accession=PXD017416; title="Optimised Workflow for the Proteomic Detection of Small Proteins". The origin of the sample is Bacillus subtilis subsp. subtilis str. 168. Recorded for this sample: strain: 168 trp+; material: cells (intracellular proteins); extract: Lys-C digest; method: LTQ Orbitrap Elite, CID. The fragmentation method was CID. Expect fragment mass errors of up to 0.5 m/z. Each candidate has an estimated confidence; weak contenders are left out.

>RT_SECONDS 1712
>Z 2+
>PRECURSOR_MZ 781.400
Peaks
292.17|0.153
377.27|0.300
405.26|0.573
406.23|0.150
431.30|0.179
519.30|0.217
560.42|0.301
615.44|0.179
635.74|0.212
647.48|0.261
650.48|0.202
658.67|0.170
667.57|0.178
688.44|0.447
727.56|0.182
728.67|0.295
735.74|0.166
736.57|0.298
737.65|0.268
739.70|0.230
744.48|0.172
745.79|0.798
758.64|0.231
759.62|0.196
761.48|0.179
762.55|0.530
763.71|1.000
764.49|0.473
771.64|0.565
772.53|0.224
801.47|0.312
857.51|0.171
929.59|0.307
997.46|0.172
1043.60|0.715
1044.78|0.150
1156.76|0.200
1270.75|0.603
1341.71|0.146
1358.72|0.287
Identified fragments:
- 292.17: b2
- 406.23: b3
- 431.30: y4
- 519.30: b4
- 560.42: y5
- 615.44: b5-H2O
- 688.44: y6
- 744.48: b6-NH3
- 761.48: b6
- 801.47: y7
- 857.51: b7-NH3
- 929.59: y8
- 1043.60: y9
- 1044.78: y9 isotope
- 1156.76: y10
- 1270.75: y11
- 1341.71: b11-NH3
- 1358.72: b11
Possible identities: {"YQNLNQLQENIGK": "99%"}
PTMs: none
Elemental formula: C67H108N20O23
Intensity explained: 39%
Backbone bonds with an ion: 9 of 12
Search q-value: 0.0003
Taxon: Bacillus subtilis
Precursor neutral mass: 1560.785 Da
Residues whose order the peaks leave open: Y1-Q2, N10-I11, G12-K13